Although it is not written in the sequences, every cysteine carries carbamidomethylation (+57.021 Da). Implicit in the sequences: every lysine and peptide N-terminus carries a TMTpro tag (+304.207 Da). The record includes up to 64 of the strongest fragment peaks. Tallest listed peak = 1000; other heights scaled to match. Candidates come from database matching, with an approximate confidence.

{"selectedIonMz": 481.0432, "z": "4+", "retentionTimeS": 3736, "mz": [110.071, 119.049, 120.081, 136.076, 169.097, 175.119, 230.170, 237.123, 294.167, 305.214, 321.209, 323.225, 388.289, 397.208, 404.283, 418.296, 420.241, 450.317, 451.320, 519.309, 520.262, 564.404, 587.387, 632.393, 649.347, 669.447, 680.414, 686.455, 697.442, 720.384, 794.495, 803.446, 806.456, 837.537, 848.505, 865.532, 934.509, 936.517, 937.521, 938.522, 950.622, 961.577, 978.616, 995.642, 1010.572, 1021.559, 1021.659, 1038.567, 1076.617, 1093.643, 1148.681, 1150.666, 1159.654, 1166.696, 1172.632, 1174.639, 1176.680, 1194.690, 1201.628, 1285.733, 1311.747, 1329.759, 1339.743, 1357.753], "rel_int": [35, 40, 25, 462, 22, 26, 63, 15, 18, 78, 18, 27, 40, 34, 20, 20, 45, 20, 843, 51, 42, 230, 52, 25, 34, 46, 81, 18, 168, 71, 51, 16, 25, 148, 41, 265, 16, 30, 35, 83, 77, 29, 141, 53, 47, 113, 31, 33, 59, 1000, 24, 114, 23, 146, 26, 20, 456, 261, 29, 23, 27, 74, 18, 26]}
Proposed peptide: RVHPALDTYIK [very high]
Mass error: -0.3 ppm
Matched intensity: 76%
Organism: Mus musculus
Assigned peaks: 451.32 -> y1, 564.40 -> y2, 697.44 -> b3, 794.50 -> b4, 865.53 -> b5, 978.62 -> b6, 1093.64 -> b7, 1194.69 -> b8, 1357.75 -> b9, 680.41 -> b3-17, 848.51 -> b5-17, 1076.62 -> b7-17, 1176.68 -> b8-18, 1339.74 -> b9-18, 669.45 -> a3, 837.54 -> a5, 950.62 -> a6, 1166.70 -> a8, 1329.76 -> a9, 169.10 -> int. PA, 397.21 -> int. PALD, 110.07 -> Imm-H, 136.08 -> Imm-Y, 305.21 -> intact tag

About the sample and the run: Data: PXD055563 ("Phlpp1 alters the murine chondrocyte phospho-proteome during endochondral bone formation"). The sample originates from Mus musculus. The sample: material: chondrocytes; extract: total protein (unenriched); fraction: 01. Digestion protease: trypsin. The mass spectrometer was Orbitrap Fusion Lumos.